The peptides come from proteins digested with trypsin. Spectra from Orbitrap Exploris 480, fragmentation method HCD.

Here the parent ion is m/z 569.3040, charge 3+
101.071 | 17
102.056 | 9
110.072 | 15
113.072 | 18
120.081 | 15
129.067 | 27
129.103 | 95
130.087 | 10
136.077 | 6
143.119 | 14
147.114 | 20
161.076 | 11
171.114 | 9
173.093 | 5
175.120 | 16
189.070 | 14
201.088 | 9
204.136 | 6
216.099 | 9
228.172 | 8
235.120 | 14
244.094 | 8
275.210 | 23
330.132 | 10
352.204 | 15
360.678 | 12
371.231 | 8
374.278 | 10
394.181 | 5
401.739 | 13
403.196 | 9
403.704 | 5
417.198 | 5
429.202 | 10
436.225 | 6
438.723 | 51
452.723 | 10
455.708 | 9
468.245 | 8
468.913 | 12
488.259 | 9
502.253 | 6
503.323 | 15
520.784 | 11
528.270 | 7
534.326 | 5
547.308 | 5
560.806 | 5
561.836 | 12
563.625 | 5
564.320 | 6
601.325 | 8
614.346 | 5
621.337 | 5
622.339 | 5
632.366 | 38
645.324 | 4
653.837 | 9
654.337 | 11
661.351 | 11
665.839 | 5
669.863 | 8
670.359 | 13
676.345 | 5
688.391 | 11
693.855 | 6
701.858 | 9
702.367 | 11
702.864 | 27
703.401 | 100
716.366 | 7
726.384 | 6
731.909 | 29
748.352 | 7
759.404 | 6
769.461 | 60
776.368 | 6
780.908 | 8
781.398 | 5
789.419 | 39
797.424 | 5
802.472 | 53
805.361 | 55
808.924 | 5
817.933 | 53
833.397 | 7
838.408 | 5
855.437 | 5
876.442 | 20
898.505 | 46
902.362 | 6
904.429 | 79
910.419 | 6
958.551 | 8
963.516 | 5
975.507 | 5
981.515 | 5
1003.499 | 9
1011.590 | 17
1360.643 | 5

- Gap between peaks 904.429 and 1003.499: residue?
  The difference is 99.070, which corresponds to valine (V), residue mass 99.068.

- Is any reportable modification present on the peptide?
  No, there is none to report.

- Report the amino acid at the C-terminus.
  It is lysine (K).

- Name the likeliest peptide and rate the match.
  AGDSGRGFGVVAEEVKK [99%]

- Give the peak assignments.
  101.07: a2+
102.06: imm. E
120.08: imm. F
129.07: b2+
129.10: y1-H2O+
130.09: y1-NH3+
143.12: internal-VA-CO
147.11: y1+
171.11: internal-VA
173.09: internal-AE-CO
201.09: internal-AE
216.10: a3+
228.17: internal-VK
244.09: b3+
275.21: y2+
330.13: internal-AEE
352.20: y6++
374.28: y3+
394.18: b9-H2O++
401.74: y7++
429.20: internal-VAEE
452.72: b10++
502.25: b11++
503.32: y4+
563.63: parent-NH3+++
632.37: y5+
688.39: y13++
703.40: y6+
731.91: y14++
780.91: y15-NH3++
789.42: y15++
802.47: y7+
805.36: b9+
808.92: y16-H2O++
817.93: y16++
876.44: a10+
904.43: b10+
958.55: y9+
975.51: a11+
1003.50: b11+

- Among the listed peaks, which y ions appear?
  y1, y2, y3, y4, y5, y6, y7, y9, y13, y14, y15 and y16.